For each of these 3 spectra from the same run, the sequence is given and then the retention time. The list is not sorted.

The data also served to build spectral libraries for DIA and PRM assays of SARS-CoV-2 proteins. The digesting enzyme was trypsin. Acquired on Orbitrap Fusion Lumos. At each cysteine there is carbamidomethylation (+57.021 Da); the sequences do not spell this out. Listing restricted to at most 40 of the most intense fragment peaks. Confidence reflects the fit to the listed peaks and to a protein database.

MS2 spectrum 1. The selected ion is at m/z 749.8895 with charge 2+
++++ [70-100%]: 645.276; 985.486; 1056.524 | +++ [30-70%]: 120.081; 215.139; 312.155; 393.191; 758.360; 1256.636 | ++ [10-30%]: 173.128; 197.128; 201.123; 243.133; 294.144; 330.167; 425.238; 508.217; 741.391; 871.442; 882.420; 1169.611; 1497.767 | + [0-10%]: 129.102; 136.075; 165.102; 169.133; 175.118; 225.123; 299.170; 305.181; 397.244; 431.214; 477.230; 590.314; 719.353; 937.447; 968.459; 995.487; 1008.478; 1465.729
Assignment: ELSLANLIHDMSR
Estimated confidence: 99%
Peak labels:
173.128	int LS-CO
175.118	y1
201.123	int LS
215.139	a2
225.123	b2-H2O
243.133	b2
299.170	int LAN
312.155	b3-H2O
330.167	b3
393.191	y3
425.238	b4-H2O
508.217	y4
645.276	y5
758.360	y6
871.442	y7
968.459	y8-NH3
985.486	y8
1056.524	y9
1169.611	y10
1256.636	y11
Elution time: 14.1 minutes

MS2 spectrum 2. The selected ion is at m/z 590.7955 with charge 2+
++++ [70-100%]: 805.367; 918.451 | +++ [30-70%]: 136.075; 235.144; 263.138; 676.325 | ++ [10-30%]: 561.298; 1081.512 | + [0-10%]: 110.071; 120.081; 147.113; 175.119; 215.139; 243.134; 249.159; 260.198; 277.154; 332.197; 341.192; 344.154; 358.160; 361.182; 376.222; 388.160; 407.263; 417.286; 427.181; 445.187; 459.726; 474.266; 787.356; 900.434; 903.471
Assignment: VYIEDSLGER
Estimated confidence: 99%
Peak labels:
136.075	immonium Y
175.119	y1
215.139	int IE-CO
235.144	a2
243.134	int IE
249.159	int YI-CO
263.138	b2
277.154	int YI
344.154	y3-NH3
358.160	int IED
361.182	y3
376.222	b3
459.726	y8(2+)
474.266	y4
561.298	y5
676.325	y6
787.356	y7-H2O
805.367	y7
900.434	y8-H2O
918.451	y8
1081.512	y9
Elution time: 8.5 minutes

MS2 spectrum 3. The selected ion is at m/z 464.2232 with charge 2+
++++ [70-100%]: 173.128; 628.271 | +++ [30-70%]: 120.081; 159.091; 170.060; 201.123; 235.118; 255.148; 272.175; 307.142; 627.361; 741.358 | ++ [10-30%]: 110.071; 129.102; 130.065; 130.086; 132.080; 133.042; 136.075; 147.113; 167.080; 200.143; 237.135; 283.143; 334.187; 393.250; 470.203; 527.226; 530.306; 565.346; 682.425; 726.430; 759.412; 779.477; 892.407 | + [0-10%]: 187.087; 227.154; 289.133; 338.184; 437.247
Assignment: WLTGYCK
Estimated confidence: 99%
Peak labels:
129.102	y1-H2O
130.086	y1-NH3
133.042	immonium C(cam)
136.075	immonium Y
147.113	y1
159.091	immonium W
272.175	a2
289.133	y2-H2O
307.142	y2
470.203	y3
527.226	y4
628.271	y5
741.358	y6
Elution time: 7.4 minutes